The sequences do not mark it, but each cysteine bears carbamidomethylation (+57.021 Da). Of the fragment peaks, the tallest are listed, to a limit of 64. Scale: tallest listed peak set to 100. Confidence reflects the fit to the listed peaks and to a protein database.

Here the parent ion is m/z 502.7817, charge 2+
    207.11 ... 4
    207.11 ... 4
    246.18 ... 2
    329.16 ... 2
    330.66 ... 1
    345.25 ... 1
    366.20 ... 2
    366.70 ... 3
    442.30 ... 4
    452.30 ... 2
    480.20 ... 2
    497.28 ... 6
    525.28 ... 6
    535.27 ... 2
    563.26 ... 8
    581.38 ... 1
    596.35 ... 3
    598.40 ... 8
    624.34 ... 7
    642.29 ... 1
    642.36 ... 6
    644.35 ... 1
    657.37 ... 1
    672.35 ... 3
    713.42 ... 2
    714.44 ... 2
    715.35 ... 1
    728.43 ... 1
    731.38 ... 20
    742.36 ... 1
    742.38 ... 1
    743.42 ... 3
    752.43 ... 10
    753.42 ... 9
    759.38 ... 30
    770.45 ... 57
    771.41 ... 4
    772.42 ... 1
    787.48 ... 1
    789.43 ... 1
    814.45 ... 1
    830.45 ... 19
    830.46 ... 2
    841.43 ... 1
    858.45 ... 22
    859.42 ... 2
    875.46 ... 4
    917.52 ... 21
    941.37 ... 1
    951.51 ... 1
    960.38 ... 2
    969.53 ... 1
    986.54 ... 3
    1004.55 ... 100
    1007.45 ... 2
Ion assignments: 246.18 y2; 345.25 y3; 442.30 y4; 598.40 y5; 713.42 y6; 770.45 y7; 917.52 y8; 563.26 b5; 330.66 b6^2; 759.38 b7; 858.45 b8; 581.38 y5-NH3; 752.43 y7-H2O; 753.42 y7-NH3; 642.29 b6-H2O; 742.36 b7-NH3; 841.43 b8-NH3; 207.11 a2; 731.38 a7; 830.45 a8; 1004.55 p; 329.16 internal GDR; 452.30 internal RPVV
Candidate: SFGDRPVVK
Match confidence: 0.99
Modified residues: none; Calculated mass: 1003.5451 Da; Precursor mass error: +3.7 ppm; Intensity explained: 80%; Cleavages seen: 8 of 8; Protein: Lipopolysaccharide export system ATP-binding protein LptB (CCNA_03714, A0A0H3CCX7); Species: Caulobacter vibrioides; Observed mass: 1003.549 Da

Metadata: Source organism: Caulobacter vibrioides NA1000. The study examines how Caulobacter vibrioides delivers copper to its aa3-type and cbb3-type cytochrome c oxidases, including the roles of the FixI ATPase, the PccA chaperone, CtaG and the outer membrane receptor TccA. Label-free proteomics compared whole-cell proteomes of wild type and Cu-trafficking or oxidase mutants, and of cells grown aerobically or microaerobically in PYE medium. The digestion used trypsin. What were the spectra measured on? timsTOF Pro.